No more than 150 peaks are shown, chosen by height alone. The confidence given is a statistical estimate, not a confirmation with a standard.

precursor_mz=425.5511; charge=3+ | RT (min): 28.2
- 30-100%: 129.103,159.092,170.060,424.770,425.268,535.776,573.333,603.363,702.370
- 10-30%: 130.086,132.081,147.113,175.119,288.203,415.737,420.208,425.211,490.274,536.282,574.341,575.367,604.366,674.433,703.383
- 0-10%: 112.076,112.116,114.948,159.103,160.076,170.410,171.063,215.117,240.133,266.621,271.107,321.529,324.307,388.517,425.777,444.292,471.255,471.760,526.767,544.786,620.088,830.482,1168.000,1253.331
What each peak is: y8-18(2+) = 535.776; immonium W = 159.092; y8-18(2+) 13C = 536.282; y1 = 175.119; y2 = 288.203; y6 = 830.482; y8(2+) = 544.786; y7-17(2+) = 471.760; y7-18(2+) = 471.255
Proposed peptide: WEEKEERLR
Certainty: likely, 75%
Lower-ranked matches: KDGVANAEATNGK (unlikely, 5%)
The fragments do not clearly separate these candidates.
Precursor neutral mass: 1273.631 Da

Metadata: Species of origin: Homo sapiens. The proteins had been digested by trypsin. Ions fragmented via HCD.